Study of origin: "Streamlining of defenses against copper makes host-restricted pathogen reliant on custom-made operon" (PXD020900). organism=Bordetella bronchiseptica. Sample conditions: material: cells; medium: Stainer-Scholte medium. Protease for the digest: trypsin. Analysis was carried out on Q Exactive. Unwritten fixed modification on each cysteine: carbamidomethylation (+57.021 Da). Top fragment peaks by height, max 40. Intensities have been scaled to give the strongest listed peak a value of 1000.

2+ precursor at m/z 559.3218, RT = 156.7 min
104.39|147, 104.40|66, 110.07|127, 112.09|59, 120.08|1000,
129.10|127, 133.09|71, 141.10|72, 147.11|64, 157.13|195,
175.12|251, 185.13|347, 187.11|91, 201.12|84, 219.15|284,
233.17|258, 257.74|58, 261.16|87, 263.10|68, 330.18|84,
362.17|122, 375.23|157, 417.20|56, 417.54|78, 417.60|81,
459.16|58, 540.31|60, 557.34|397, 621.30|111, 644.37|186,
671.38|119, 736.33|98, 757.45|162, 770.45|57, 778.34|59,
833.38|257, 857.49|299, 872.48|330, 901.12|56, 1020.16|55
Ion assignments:
ion	m/z
y1+ +R	175.12
y5+	557.34
y6+ +N	671.38
y7+ +V	770.45
y8+ +S	857.49
b2+ +LF	261.16
b8+	872.48
y5-NH3+	540.31
b3-H2O+	330.18
a2+	233.17
internal SV	187.11
imm R-NH3	112.09
imm F	120.08
Best match: LFSVNPLTAR
Certainty: secure, 99%
Formula: C51H84N14O14 | Calculated mass: 1116.6291 Da | Precursor mass error: -0.1 ppm | Backbone bonds with an ion: 6 of 9 | Protein match: Phosphatidylserine decarboxylase proenzyme (psd, Q7WIF7) | Protein's organism: Bordetella bronchiseptica | Measured neutral mass: 1116.629 Da | Residues the ladder does not order: L1-F2, P6-T8
Another precursor seems to contribute: LAVPDMDSLR [z=2] - b2+ 185.13, y3+ 375.23, y5+ 621.30, y6+ 736.33, y7+ 833.38